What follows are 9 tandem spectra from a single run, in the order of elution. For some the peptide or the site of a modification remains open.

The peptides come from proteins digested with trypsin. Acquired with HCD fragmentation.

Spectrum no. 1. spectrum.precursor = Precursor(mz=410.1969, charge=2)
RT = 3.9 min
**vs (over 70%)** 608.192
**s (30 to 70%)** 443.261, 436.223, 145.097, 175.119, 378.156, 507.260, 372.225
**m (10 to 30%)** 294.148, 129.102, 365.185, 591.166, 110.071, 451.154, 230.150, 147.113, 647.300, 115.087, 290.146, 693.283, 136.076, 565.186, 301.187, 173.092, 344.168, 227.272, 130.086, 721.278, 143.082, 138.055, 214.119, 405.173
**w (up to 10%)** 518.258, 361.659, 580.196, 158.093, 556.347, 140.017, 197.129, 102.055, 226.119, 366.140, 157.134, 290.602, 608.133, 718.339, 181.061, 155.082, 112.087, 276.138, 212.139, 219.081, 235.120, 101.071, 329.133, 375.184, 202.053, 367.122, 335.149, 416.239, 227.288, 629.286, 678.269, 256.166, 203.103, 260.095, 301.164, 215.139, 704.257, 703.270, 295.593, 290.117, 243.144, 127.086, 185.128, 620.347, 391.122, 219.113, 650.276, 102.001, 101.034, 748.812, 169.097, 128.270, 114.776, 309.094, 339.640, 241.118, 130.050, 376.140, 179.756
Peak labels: 175.119 (y1 +R); 290.146 (y2 +D); 405.173 (y3 +D); 518.258 (y4 +I); 647.300 (y5 +E); 718.339 (y6 +A); 173.092 (b2 +TA); 158.093 (y1-NH3); 629.286 (y5-H2O); 155.082 (b2-H2O); 145.097 (a2); 102.055 (imm. E); 112.087 (imm. R-NH3)
Best hit: TAEIDDR (prob. 0.99)
Formula: C32H54N10O15 | Backbone bonds with an ion: 6 of 6 | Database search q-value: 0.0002 | Cleavage: one end was not made by the enzyme

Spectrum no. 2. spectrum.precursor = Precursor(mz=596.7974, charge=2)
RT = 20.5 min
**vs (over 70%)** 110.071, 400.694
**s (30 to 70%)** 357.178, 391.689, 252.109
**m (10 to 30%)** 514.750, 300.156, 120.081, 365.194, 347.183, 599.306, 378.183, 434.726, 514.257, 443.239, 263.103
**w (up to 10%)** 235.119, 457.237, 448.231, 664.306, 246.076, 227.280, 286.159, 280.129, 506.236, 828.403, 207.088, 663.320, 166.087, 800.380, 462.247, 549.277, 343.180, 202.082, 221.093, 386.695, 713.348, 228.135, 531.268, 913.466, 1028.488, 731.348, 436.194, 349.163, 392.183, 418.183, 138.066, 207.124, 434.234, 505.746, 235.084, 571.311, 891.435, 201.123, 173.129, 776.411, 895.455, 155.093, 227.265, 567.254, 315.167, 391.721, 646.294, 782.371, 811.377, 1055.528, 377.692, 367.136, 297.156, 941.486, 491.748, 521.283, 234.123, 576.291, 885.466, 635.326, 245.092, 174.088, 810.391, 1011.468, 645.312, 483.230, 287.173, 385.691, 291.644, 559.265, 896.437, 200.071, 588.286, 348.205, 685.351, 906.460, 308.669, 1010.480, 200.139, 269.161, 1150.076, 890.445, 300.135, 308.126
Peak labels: 166.087 (y1 +F); 280.129 (y2 +N); 731.348 (y6); 828.403 (y7 +P); 941.486 (y8 +L); 1055.528 (y9 +N); 252.109 (b2 +HN); 365.194 (b3 +L); 462.247 (b4 +P); 599.306 (b5 +H); 300.156 (b5^2+); 713.348 (b6 +N); 357.178 (b6^2+); 800.380 (b7 +S); 400.694 (b7^2+); 913.466 (b8 +L); 457.237 (b8^2+); 514.257 (b9^2+ +N); 263.103 (y2-NH3); 810.391 (y7-H2O); 811.377 (y7-NH3); 235.084 (b2-NH3); 347.183 (b3-H2O); 291.644 (b5-NH3^2+); 782.371 (b7-H2O); 391.689 (b7-H2O^2+); 392.183 (b7-NH3^2+); 895.455 (b8-H2O); 896.437 (b8-NH3); 448.231 (b8-H2O^2+); 1010.480 (b9-NH3); 505.746 (b9-NH3^2+); 571.311 (a5); 685.351 (a6); 885.466 (a8); 588.286 (precursor-NH3^2+); 173.129 (int(SL-CO)); 174.088 (int(NS-CO)); 200.139 (int(NL-CO)); 201.123 (int(SL)); 202.082 (int(NS)); 207.124 (int(PH-CO)); 228.135 (int(NL)); 235.119 (int(PH)); 297.156 (int(NSL-H2O)); 315.167 (int(NSL)); 348.205 (int(LPH)); 349.163 (int(PHN)); 436.194 (int(PHNS)); 549.277 (int(PHNSL)); 663.320 (int(PHNSLN)); 110.071 (imm. H); 120.081 (imm. F)
Best hit: HNLPHNSLNF (prob. 0.99)
Formula: C53H77N17O15 | Backbone bonds with an ion: 9 of 9 | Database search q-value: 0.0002 | Cleavage: one end was not made by the enzyme

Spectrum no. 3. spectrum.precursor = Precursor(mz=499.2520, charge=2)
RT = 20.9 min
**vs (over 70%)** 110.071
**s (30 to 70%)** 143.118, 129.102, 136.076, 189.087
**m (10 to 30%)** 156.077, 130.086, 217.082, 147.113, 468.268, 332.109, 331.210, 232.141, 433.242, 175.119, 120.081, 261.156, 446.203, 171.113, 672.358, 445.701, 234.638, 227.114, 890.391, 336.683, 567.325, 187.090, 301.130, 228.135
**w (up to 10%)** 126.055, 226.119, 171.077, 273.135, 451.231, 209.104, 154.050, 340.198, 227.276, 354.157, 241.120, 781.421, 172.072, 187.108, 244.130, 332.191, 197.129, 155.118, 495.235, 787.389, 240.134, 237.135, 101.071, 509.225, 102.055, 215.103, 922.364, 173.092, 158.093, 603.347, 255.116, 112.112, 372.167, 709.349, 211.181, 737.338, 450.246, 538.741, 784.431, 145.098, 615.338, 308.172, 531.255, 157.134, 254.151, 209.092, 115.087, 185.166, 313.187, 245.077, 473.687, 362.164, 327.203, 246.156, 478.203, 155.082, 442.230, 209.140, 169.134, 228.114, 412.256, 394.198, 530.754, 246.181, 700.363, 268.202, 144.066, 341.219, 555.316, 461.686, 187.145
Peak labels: 156.077 (y1 +H); 227.114 (y2 +A); 340.198 (y3 +L); 567.325 (y5 +VQ); 781.421 (y7 +DV); 217.082 (b2 +SE); 332.109 (b3 +D); 209.104 (y2-H2O); 450.246 (y4-H2O); 451.231 (y4-NH3); 226.119 (y4-NH3^2+); 189.087 (a2); 313.187 (int(QLA)); 327.203 (int(VVQ)); 341.219 (int(VQL)); 412.256 (int(VQLA)); 442.230 (int(DVVQ)); 101.071 (imm. Q); 102.055 (imm. E); 110.071 (imm. H)
Best hit: SEDVVQLAH (prob. 0.99)
Formula: C42H68N12O16 | Backbone bonds with an ion: 6 of 8 | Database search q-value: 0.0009 | Cleavage: one end was not made by the enzyme

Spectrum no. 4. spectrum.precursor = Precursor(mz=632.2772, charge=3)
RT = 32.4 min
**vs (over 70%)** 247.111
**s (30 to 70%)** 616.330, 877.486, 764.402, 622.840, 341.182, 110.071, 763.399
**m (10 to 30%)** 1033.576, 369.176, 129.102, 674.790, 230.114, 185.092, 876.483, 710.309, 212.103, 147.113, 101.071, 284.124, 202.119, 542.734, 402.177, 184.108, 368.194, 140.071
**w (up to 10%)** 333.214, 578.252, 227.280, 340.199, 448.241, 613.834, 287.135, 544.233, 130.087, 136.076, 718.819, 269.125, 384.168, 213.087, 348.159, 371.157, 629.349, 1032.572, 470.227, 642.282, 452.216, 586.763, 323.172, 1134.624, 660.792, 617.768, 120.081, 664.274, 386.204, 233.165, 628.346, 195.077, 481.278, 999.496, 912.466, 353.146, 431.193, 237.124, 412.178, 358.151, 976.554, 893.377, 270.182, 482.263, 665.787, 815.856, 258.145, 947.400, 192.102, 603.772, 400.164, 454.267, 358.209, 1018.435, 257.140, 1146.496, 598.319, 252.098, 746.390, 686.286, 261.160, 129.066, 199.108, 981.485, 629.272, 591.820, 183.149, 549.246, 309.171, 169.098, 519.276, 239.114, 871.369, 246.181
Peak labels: 247.111 (y2 +PM); 348.159 (y3 +T); 815.856 (y15^2+); 402.177 (b3 +YTH); 549.246 (b4 +F); 664.274 (b5 +D); 893.377 (b8 +AGT); 544.233 (b10^2+ +HG); 617.768 (b11^2+ +F); 674.790 (b12^2+ +N); 710.309 (b13^2+ +A); 384.168 (b3-H2O); 665.787 (b12-H2O^2+); 237.124 (a2); 212.103 (int(AGT-H2O)); 230.114 (int(AGT)); 400.164 (int(HFD)); 101.071 (imm. Q); 110.071 (imm. H); 120.081 (imm. F); 136.076 (imm. Y)
Best hit: YTHFDAGTHGFNAQTPM (prob. 0.99)
Formula: C84H115N23O26S | Backbone bonds with an ion: 11 of 16 | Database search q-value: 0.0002 | Cleavage: one end was not made by the enzyme

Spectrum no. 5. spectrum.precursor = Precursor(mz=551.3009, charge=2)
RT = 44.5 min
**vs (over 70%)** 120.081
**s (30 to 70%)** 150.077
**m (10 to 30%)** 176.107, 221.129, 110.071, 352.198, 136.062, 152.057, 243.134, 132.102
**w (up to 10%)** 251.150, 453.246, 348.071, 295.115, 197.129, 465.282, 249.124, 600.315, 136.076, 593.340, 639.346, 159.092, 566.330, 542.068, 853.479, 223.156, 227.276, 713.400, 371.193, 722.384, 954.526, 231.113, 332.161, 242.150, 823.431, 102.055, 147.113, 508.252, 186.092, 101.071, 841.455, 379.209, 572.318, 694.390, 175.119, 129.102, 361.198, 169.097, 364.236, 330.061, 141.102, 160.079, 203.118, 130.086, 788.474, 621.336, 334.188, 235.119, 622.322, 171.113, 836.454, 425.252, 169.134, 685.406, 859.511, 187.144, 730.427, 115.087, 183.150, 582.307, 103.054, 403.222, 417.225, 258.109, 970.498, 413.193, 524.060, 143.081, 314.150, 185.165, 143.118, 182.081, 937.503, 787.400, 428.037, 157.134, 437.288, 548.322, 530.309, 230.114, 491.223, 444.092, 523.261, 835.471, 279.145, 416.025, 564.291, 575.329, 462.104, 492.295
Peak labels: 132.102 (y1 +L); 639.346 (y5); 853.479 (y7 +TI); 954.526 (y8 +T); 249.124 (b2 +FT); 600.315 (b5 +TIH); 713.400 (b6 +I); 841.455 (b7 +Q); 970.498 (b8 +E); 243.134 (y2-H2O); 371.193 (y3-H2O); 621.336 (y5-H2O); 622.322 (y5-NH3); 835.471 (y7-H2O); 836.454 (y7-NH3); 937.503 (y8-NH3); 231.113 (b2-H2O); 332.161 (b3-H2O); 582.307 (b5-H2O); 221.129 (a2); 572.318 (a5); 685.406 (a6); 223.156 (int(IH-CO)); 230.114 (int(QE-CO)); 242.150 (int(IQ)); 251.150 (int(IH)); 258.109 (int(QE)); 334.188 (int(TIH-H2O)); 352.198 (int(TIH)); 364.236 (int(IHI)); 379.209 (int(HIQ)); 453.246 (int(TTIH)); 465.282 (int(TIHI)); 492.295 (int(IHIQ)); 508.252 (int(HIQE)); 101.071 (imm. Q); 102.055 (imm. E); 110.071 (imm. H); 120.081 (imm. F)
Best hit: FTTIHIQEL (prob. 0.99)
Formula: C51H80N12O15 | Backbone bonds with an ion: 7 of 8 | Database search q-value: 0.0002 | Cleavage: one end was not made by the enzyme

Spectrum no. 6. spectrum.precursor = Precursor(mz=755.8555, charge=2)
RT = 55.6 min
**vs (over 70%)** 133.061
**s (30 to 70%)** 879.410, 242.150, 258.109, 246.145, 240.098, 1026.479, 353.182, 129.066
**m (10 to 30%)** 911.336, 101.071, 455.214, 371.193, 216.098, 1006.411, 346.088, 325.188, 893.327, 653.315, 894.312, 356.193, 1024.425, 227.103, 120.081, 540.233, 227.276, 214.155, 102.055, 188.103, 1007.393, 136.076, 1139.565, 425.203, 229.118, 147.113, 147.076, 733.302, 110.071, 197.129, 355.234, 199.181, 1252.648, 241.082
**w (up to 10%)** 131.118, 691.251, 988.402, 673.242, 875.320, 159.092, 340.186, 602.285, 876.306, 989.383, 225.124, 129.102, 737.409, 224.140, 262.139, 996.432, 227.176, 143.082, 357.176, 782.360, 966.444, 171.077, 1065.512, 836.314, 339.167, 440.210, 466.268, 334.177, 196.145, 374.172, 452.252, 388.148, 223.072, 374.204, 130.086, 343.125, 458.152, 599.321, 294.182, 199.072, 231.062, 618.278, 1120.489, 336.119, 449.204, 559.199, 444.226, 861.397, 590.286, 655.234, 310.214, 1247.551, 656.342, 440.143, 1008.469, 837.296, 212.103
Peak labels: 133.061 (y1 +N); 246.145 (y2 +I); 374.204 (y3 +Q); 216.098 (b2 +NT); 388.148 (b4 +DG); 691.251 (b7 +STD); 911.336 (b9 +YG); 1024.425 (b10 +I); 229.118 (y2-NH3); 356.193 (y3-H2O); 357.176 (y3-NH3); 199.072 (b2-NH3); 458.152 (b5-NH3); 559.199 (b6-NH3); 673.242 (b7-H2O); 836.314 (b8-H2O); 837.296 (b8-NH3); 893.327 (b9-H2O); 894.312 (b9-NH3); 1006.411 (b10-H2O); 1007.393 (b10-NH3); 1120.489 (b11-NH3); 1247.551 (b12-H2O); 188.103 (a2); 996.432 (a10); 334.177 (int(YGI)); 336.119 (int(DYG)); 355.234 (int(ILQ)); 449.204 (int(DYGI)); 101.071 (imm. Q); 136.076 (imm. Y)
Best hit: NTDGSTDYGILQIN (prob. 0.99)
Formula: C63H99N17O26 | Backbone bonds with an ion: 8 of 13 | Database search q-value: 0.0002 | Cleavage: one end was not made by the enzyme

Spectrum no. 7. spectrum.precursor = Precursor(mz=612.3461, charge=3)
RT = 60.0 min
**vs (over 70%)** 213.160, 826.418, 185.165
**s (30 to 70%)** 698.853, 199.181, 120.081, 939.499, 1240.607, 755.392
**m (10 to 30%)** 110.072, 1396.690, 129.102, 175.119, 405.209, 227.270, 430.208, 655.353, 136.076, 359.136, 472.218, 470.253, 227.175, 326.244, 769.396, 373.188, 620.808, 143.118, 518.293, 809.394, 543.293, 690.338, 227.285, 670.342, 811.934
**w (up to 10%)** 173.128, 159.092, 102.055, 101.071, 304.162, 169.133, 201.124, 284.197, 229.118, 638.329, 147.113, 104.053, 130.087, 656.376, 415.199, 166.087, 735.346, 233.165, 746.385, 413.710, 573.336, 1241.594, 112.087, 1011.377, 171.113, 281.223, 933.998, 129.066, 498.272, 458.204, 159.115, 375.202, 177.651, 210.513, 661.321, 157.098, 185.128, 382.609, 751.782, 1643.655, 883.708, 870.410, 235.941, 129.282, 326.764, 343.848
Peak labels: 175.119 (y1 +R); 304.162 (y2 +E); 405.209 (y3 +T); 518.293 (y4 +L); 655.353 (y5 +H); 769.396 (y6 +N); 826.418 (y7 +G); 413.710 (y7^2+); 939.499 (y8 +I); 470.253 (y8^2+); 1240.607 (y11 +N(-17.03)GF); 620.808 (y11^2+); 670.342 (y12^2+ +V); 1396.690 (y13 +G); 698.853 (y13^2+); 755.392 (y14^2+ +L); 811.934 (y15^2+ +I); 213.160 (b2 +VL); 326.244 (b3 +I); 638.329 (y5-NH3); 809.394 (y7-NH3); 690.338 (y13-NH3^2+); 746.385 (y14-H2O^2+); 185.165 (a2); 129.102 (int(GV-CO)); 143.118 (int(LG-CO)); 157.098 (int(GV)); 171.113 (int(LG)); 199.181 (int(LI-CO)); 227.175 (int(LI)); 284.197 (int(ILG)); 375.202 (int(GFIG)); 415.199 (int(N(-17.03)GFI)); 102.055 (imm. E); 110.072 (imm. H); 112.087 (imm. R-NH3); 120.081 (imm. F)
Best hit: VLILGVN(-17.03)GFIGNHLTER (prob. 0.70)

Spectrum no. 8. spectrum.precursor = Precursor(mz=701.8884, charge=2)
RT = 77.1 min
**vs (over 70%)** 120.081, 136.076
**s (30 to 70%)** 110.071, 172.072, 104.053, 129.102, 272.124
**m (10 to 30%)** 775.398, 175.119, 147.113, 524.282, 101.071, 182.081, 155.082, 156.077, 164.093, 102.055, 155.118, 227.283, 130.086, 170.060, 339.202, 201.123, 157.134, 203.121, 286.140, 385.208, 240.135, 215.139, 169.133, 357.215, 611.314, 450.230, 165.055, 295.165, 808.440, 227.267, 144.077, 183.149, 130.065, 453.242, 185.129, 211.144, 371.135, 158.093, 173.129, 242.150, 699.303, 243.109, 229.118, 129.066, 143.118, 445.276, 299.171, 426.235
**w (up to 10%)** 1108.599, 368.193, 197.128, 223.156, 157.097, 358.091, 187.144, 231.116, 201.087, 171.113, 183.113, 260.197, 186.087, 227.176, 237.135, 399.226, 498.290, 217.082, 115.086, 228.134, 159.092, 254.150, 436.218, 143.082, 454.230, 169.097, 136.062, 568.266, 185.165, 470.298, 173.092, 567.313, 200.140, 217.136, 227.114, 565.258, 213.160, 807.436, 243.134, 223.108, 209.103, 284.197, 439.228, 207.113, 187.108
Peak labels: 182.081 (y1 +Y); 295.165 (y2 +L); 157.097 (b2 +VG); 272.124 (b3 +D); 385.208 (b4 +L); 498.290 (b5 +L); 1108.599 (b11); 567.313 (b6-H2O); 129.102 (a2); 357.215 (a4); 470.298 (a5); 101.071 (imm. Q); 136.076 (imm. Y)
Best hit: VGDLLSPLQNALY (prob. 0.70)

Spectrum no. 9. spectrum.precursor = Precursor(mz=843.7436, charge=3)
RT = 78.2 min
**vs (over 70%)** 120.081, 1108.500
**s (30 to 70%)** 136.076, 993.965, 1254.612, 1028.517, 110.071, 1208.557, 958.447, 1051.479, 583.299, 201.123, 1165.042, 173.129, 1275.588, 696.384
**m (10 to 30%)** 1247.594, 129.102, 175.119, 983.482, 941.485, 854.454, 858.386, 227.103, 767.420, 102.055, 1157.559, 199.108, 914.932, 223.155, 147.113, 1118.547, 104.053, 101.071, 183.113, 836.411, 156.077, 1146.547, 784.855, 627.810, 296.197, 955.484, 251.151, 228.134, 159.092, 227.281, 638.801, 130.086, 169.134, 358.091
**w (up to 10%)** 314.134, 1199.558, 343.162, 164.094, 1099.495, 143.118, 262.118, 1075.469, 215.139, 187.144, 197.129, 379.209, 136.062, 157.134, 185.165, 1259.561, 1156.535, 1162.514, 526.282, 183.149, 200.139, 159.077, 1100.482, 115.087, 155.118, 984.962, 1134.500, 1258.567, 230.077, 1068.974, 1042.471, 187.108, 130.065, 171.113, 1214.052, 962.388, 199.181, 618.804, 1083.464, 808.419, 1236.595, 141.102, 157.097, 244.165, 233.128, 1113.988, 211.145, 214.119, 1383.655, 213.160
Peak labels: -
Best hit: not identified